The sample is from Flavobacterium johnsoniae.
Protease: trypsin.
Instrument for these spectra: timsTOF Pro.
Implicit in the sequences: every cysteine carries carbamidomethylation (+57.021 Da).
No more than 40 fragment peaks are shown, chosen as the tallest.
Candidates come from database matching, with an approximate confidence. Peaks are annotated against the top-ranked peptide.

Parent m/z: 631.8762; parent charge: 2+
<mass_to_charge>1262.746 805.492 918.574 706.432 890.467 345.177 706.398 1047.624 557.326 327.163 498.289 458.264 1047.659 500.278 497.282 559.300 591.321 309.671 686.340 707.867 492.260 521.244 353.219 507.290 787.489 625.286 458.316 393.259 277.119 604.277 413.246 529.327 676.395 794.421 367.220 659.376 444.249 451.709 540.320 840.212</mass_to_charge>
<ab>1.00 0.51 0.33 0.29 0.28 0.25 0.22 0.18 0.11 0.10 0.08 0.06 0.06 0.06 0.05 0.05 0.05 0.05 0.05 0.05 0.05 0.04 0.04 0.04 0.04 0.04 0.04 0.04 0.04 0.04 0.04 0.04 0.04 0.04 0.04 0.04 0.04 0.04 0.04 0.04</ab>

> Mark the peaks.
458.316 -> y4+, 706.432 -> y6+ +FT, 805.492 -> y7+ +V, 918.574 -> y8+ +I, 1047.624 -> y9+ +E, 345.177 -> b3+ +SKE, 458.264 -> b4+ +I, 557.326 -> b5+ +V, 787.489 -> y7-H2O+, 327.163 -> b3-H2O+, 1262.746 -> p+

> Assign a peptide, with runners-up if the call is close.
SKEIVFTLIGR
Confidence: 99%